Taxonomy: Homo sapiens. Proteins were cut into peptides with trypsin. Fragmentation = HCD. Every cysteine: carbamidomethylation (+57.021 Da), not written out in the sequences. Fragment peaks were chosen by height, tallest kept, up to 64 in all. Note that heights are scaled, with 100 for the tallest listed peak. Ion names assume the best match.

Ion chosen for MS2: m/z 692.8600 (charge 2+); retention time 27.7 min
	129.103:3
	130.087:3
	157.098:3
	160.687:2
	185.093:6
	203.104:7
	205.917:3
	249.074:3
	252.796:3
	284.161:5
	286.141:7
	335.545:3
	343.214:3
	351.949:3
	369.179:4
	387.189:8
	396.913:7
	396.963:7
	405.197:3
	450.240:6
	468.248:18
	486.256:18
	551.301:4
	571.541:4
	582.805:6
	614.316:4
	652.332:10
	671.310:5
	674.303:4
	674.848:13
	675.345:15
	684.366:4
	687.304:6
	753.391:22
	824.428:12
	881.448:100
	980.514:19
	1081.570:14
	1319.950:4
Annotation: {"129.10": "int(VG-CO)", "157.10": "int(VG)", "185.09": "b2-H2O", "203.10": "b2", "286.14": "b3-H2O", "387.19": "b4-H2O", "405.20": "b4", "450.24": "y3", "486.26": "b5-H2O", "551.30": "y4", "582.81": "y11-H2O²⁺", "614.32": "b7-H2O", "652.33": "y5", "753.39": "y6", "824.43": "y7", "881.45": "y8", "980.51": "y9", "1081.57": "y10"}
Possible identities:
#1 TTTTVGATTTQFR, probability 99%
PTMs: none | Formula: C58H97N17O22 | Monoisotopic mass: 1383.6994 Da | Precursor error: +4.4 ppm | Cleavages seen: 9 of 12 | Protein: Plexin domain-containing protein 2 (PLXDC2, Q6UX71) | Order not shown by the fragments: Q11-R13